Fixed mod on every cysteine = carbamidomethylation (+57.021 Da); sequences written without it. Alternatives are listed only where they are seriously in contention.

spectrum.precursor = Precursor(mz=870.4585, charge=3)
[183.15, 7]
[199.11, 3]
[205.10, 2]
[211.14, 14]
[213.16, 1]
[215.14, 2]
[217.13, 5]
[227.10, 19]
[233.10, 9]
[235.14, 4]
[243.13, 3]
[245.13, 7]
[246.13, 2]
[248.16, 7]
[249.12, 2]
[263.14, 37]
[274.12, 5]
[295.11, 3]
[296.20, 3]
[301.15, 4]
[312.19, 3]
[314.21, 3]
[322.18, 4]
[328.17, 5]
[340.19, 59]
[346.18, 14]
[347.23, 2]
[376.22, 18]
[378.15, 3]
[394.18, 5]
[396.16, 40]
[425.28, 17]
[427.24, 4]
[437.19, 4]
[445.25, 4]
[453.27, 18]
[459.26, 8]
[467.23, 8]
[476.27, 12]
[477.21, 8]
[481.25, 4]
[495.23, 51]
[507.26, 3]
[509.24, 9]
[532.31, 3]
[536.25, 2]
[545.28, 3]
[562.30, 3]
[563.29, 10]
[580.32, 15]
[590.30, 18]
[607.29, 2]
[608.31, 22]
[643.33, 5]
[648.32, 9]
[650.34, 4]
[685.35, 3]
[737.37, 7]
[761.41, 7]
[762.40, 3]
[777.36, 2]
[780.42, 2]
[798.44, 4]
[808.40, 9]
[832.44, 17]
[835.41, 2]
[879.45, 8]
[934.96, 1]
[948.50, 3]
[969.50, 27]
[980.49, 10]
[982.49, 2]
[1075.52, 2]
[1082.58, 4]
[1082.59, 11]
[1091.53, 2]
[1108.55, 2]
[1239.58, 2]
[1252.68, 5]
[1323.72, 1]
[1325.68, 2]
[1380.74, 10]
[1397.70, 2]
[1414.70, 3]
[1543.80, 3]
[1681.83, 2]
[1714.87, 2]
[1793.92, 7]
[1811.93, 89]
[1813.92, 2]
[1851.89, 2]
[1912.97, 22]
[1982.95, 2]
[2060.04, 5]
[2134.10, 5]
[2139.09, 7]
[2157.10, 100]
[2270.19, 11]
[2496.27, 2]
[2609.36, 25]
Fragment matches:
248.16,y2
347.23,y3
476.27,y4
648.32,y6
761.41,y7
832.44,y8
969.50,y9
1082.59,y10
1252.68,y12
1323.72,y13
1380.74,y14
1543.80,y15
1714.87,y17
1811.93,y18
1912.97,y19
2060.04,y20
2157.10,y21
2270.19,y22
2496.27,y24
211.14,b2
340.19,b3
453.27,b4
798.44,b7
1414.70,b14
2134.10,b21
1793.92,y18-18
2139.09,y21-18
322.18,b3-18
532.31,b5-18
780.42,b7-18
183.15,a2
312.19,a3
425.28,a4
2609.36,parent
199.11,int TP
215.14,int EL-28
217.13,int PF-28
227.10,int PE
243.13,int EL
245.13,int PF
249.12,int FT
328.17,int PFT-18
346.18,int PFT
459.26,int LPFT
Proposed sequence: LPELPFTPGNYGAGIIHAIGDEVTK
P(correct): 99%
Also possible: -
Elemental formula: C120H185N29O36
Calculated mass: 2608.3537 Da
Explained intensity: 60%
Bond coverage: 21 of 24
Measured neutral mass: 2608.354 Da

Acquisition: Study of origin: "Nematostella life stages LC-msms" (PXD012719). Source organism: Nematostella vectensis. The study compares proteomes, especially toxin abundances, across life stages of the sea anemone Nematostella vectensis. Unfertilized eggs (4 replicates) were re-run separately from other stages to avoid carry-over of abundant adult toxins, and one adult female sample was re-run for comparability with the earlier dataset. The proteins underwent trypsin digestion. Data acquired on Q Exactive. Multiply charged fragments may be listed at their singly charged m/z, since the data were charge-deconvoluted.